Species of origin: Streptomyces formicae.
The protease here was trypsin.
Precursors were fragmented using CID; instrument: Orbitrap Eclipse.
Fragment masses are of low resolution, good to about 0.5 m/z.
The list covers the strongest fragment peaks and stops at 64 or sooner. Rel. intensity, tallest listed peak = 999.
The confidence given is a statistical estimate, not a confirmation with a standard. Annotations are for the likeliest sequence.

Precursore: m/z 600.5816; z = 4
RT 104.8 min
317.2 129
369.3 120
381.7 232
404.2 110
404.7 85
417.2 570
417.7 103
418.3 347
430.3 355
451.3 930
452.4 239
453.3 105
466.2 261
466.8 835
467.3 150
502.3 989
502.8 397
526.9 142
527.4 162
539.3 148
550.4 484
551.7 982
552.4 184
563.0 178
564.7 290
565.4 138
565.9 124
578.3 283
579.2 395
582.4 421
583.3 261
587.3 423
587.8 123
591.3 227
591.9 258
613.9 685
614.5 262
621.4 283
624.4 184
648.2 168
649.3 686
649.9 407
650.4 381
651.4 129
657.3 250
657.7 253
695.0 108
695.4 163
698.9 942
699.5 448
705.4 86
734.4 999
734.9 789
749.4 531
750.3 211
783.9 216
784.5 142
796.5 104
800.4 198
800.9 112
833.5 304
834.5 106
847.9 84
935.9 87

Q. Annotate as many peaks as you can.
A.
y3 +AAR: 317.2
y4 +L: 430.3
y11^2: 578.3
y12^2 +A: 613.9
y13^2 +A: 649.3
y14^2 +V: 698.9
y15^2 +A: 734.4
y16^2 +V: 783.9
y18^2 +GA: 847.9
b4: 705.4
b6 +GA: 833.5
b14^2: 796.5
b17^2 +AHA: 935.9
y6-18: 582.4
b6 13C: 834.5

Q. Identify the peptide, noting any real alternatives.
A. [+304.2071]-TEVAGAVAVAAM[+15.9949]EAAHAVLAAR (secure)

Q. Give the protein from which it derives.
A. Polymerase nucleotidyl transferase domain-containing protein (KY5_1927c, A0A291Q626), residues 185 to 206.